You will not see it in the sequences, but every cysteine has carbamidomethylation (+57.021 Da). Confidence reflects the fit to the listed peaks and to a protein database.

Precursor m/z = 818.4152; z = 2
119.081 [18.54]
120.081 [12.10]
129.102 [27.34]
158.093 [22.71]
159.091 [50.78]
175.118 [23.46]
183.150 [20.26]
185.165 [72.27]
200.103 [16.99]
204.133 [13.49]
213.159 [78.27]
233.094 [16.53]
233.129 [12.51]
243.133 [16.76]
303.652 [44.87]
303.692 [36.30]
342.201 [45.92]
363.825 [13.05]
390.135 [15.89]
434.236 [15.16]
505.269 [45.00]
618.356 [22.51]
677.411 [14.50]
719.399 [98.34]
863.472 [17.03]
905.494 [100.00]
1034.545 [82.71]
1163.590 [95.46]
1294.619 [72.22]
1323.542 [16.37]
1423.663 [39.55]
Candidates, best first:
- VLEMEESVTLATSAR - 99%
Modified residues: none; Molecular formula: C68H118N18O26S; Matched intensity: 71%; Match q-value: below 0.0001; From protein: Asparagine--oxo-acid transaminase (aspB, Q8DTM1); Observed mass: 1634.816 Da; Residues whose order the peaks leave open: V1-L2, S7-V8, T12-A14
Fragment assignments: 158.09 y1-NH3+, 175.12 y1+, 185.17 a2+, 213.16 b2+, 243.13 int. LE, 342.20 b3+, 434.24 y4+, 505.27 y5+, 618.36 y6+, 719.40 y7+, 905.49 y9+, 1034.55 y10+, 1163.59 y11+, 1294.62 y12+, 1423.66 y13+

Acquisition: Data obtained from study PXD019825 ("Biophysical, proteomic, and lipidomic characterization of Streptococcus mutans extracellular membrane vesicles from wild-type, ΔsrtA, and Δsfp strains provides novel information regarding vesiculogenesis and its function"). The sample was taken from Streptococcus mutans serotype C. Enzymatic digestion was performed using trypsin. Instrument used: Q Exactive HF.